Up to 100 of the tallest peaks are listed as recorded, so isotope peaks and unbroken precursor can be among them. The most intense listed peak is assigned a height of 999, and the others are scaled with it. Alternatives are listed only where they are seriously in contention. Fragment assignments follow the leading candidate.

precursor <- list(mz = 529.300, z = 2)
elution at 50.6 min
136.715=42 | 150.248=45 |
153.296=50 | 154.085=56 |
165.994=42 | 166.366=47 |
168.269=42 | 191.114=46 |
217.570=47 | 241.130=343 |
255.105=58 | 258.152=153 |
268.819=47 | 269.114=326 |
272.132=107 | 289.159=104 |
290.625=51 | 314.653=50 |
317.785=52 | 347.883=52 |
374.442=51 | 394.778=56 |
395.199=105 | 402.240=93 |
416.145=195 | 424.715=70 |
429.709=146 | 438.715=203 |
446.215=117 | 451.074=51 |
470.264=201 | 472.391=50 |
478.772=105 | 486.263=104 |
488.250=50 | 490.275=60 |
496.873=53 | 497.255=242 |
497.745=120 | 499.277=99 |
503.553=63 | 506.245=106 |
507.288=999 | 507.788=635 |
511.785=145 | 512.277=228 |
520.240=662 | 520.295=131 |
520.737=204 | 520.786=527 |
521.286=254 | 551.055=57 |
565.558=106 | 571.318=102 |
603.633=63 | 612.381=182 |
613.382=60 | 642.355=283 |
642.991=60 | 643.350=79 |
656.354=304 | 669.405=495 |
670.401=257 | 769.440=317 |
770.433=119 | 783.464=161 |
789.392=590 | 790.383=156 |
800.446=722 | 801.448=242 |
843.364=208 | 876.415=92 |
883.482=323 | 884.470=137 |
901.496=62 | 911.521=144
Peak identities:
m/z 289.159: y2 +NR
m/z 402.240: y3 +I
m/z 612.381: y5 +PL
m/z 669.405: y6 +G
m/z 800.446: y7 +M
m/z 478.772: y8++ +R
m/z 258.152: b2 +TR
m/z 446.215: b4 +MG
m/z 656.354: b6 +PL
m/z 769.440: b7 +I
m/z 883.482: b8 +N
m/z 272.132: y2-NH3
m/z 470.264: y8-NH3++
m/z 241.130: b2-NH3
m/z 520.295: prec-H2O++
m/z 520.786: prec-NH3++
m/z 521.286: prec-NH3++ isotope
m/z 613.382: y5 isotope
m/z 801.448: y7 isotope
Peptide: TRMGPLINR, near certain, 99%
Monoisotopic mass: 1056.5862 Da
Intensity explained: 36%
Bonds covered: 7 of 8
From protein: 4-trimethylaminobutyraldehyde dehydrogenase (ALDH9A1, P49189)
Location: 325-333

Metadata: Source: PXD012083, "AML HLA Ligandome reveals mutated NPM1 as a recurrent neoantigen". Sample species: Homo sapiens. Conditions of this sample: material: peripheral blood mononuclear cells; clinical group: acute myeloid leukemia; extract: HLA-bound peptides (immunoprecipitation). The spectra come from peptides that were not subjected to protease digestion. Peptides were fragmented with CID.